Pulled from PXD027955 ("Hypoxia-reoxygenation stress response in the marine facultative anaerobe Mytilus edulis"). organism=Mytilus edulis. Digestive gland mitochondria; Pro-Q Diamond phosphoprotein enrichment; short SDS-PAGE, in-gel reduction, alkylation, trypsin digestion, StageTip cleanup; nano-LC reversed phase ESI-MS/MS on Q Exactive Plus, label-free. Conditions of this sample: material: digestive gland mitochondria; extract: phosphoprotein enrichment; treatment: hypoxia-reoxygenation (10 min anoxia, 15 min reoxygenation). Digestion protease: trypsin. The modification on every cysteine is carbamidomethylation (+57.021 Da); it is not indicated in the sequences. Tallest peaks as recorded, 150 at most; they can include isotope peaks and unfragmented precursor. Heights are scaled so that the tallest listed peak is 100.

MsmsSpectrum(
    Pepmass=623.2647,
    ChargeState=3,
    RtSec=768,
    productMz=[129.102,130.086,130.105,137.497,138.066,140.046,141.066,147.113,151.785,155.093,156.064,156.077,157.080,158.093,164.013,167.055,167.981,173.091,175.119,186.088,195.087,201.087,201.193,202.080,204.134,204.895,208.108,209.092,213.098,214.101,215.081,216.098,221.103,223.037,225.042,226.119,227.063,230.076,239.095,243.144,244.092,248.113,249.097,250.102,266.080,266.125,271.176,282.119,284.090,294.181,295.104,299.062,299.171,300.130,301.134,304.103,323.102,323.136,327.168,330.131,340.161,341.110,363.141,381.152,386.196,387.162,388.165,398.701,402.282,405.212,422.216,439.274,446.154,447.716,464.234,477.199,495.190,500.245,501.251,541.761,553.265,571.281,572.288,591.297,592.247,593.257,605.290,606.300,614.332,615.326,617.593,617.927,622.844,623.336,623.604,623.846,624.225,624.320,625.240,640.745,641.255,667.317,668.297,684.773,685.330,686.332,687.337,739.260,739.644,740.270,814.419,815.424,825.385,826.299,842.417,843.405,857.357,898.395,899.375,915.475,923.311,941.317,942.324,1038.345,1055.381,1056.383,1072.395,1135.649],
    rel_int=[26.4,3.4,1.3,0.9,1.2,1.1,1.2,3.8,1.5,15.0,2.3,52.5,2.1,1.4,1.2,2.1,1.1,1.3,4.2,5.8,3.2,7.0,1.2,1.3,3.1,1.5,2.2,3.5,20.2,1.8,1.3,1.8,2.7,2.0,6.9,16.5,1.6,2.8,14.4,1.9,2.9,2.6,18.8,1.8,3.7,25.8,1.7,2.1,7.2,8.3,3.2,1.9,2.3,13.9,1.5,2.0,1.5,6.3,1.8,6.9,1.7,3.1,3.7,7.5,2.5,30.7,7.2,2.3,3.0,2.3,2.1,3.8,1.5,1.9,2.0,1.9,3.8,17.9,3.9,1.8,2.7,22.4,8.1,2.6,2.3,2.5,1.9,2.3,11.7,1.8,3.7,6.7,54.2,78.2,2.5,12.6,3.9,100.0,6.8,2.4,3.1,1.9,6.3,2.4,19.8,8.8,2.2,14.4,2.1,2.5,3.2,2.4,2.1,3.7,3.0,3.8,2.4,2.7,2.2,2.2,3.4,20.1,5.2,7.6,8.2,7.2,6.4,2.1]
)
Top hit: HQDNEDSDNKNALSSGH (0.99)
Mods: none | Mass error: -0.3 ppm | Share of listed intensity explained: 45% | Bond coverage: 14 of 16 | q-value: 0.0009 | Protein: Apextrin C-terminal domain-containing protein (MEDL_66263, A0A8S3VEZ4) | Protein positions: 44-60 | Organism: Mytilus edulis | Measured neutral mass: 1866.772 Da | Cleavage: one end was not made by the enzyme
Assignments: y1-H2O = 138.066 | y1 = 156.077 | y1+i = 157.080 | int(NA-CO) = 158.093 | int(NA) = 186.088 | y2-H2O = 195.087 | int(DN-CO) = 202.080 | y2 = 213.098 | y2+i = 214.101 | int(QD-CO) = 216.098 | int(DN) = 230.076 | b4-H2O²⁺ = 239.095 | int(NK) = 243.144 | int(QD) = 244.092 | b2-H2O = 248.113 | b2-NH3 = 249.097 | b2-NH3+i = 250.102 | b2 = 266.125 | y3-H2O = 282.119 | int(NAL) = 299.171 | y3 = 300.130 | y3+i = 301.134 | b3-H2O = 363.141 | b3 = 381.152 | y4 = 387.162 | y4+i = 388.165 | y8-NH3²⁺ = 398.701 | int(NEDS) = 446.154 | y9²⁺ = 464.234 | b4 = 495.190 | y5 = 500.245 | y5+i = 501.251 | y6-H2O = 553.265 | y6 = 571.281 | y6+i = 572.288 | precursor-NH3³⁺ = 617.593 | precursor-NH3³⁺+i = 617.927 | b11-NH3²⁺ = 640.745 | y7-H2O = 667.317 | y7-NH3 = 668.297 | b12²⁺ = 684.773 | y7 = 685.330 | y7+i = 686.332 | y7+2i = 687.337 | b6 = 739.260 | b7 = 826.299 | y16-NH3²⁺ = 857.357 | b8-H2O = 923.311 | b8 = 941.317 | b8+i = 942.324 | b9-NH3 = 1038.345 | b9 = 1055.381 | b9+i = 1056.383